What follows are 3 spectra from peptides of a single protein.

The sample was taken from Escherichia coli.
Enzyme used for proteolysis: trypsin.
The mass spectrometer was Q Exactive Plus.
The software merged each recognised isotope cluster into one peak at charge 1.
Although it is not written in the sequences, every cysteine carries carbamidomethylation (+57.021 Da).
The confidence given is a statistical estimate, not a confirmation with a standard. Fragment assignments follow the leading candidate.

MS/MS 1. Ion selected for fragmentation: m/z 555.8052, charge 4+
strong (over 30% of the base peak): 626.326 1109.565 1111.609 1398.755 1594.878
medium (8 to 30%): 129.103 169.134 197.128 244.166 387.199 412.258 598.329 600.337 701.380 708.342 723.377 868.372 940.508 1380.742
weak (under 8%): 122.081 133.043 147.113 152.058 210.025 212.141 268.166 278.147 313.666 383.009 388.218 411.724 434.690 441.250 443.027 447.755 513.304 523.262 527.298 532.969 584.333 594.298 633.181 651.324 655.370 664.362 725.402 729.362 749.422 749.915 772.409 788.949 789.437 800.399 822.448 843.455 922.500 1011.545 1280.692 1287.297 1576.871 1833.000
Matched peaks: 147.113 y1 +K; 244.166 y2 +P; 412.258 y4 +PA; 513.304 y5 +T; 600.337 y6 +S; 701.380 y7 +T; 772.409 y8 +A; 843.455 y9 +A; 940.508 y10 +P; 1011.545 y11 +A; 664.362 y14^2+ +STK; 1398.755 y15 +A; 749.422 y16^2+ +V; 1594.878 y17 +P; 387.199 b3 +RTE; 278.147 b5^2+ +PA; 626.326 b6 +A; 313.666 b6^2+; 723.377 b7 +P; 822.448 b8 +V; 411.724 b8^2+; 1280.692 b13; 129.103 y1-H2O; 922.500 y10-H2O; 1380.742 y15-H2O; 1576.871 y17-H2O; 789.437 y17-NH3^2+; 598.329 a6; 169.134 int. PV-CO; 197.128 int. PV; 268.166 int. APV; 388.218 int. ASTK
Candidates:
* RTEPAAPVASTKAPAATSTPAPK	very strong, 99%

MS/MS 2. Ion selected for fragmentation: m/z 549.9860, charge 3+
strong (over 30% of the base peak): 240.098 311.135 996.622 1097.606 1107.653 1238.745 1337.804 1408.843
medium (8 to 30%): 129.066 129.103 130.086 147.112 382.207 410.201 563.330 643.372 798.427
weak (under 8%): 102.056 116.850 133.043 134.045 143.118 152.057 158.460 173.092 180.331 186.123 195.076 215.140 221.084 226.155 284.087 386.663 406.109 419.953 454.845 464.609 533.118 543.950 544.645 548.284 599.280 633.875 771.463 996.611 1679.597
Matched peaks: 147.112 y1 +K; 643.372 y6; 771.463 y7 +K; 996.622 y9 +PK; 563.330 y10^2+ +E; 1238.745 y11 +I; 1337.804 y12 +V; 1408.843 y13 +A; 240.098 b2 +(-17.03)-QQ; 311.135 b3 +A; 410.201 b4 +V; 129.103 y1-H2O; 130.086 y1-NH3; 1107.653 y10-H2O; 382.207 a4; 173.092 int. AT; 226.155 int. PK; 102.056 imm(E)
Candidates:
* (-17.03)-QQAVIEPKKPQATVK	very strong, 99%

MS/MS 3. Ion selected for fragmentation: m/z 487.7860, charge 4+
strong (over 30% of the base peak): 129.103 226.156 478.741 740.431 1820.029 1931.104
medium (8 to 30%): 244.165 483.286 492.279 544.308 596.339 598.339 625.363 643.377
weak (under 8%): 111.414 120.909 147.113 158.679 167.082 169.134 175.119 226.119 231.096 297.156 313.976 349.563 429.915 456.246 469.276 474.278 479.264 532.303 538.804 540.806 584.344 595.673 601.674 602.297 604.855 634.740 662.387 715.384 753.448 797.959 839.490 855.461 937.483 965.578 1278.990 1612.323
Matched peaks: 147.113 y1 +K; 244.165 y2 +P; 544.308 y5 +AQT; 643.377 y6 +V; 740.431 y7 +P; 965.578 y9 +PK; 483.286 y9^2+; 598.339 y11^2+ +TE; 662.387 y12^2+ +K; 797.959 y15^2+ +ATV; 532.303 y15^3+; 1820.029 y17 +PQ; 226.156 b2 +KP; 625.363 b6; 492.279 b9^2+ +KTE; 540.806 b10^2+ +P; 604.855 b11^2+ +K; 129.103 y1-H2O; 456.246 y4-NH3; 538.804 y10-H2O^2+; 596.339 b11-NH3^2+; 226.119 int. PQ; 231.096 int. TE; 297.156 int. PQA
Candidates:
* KPQATVKTEPKPVAQTPK	very strong, 99%

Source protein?
Cell division protein DamX (damX, Q8X826).

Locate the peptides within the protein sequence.
QQAVIEPKKPQATVK (259-273), KPQATVKTEPKPVAQTPK (267-284), RTEPAAPVASTKAPAATSTPAPK (285-307).

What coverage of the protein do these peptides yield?
11% of the protein: 49 of 428 residues.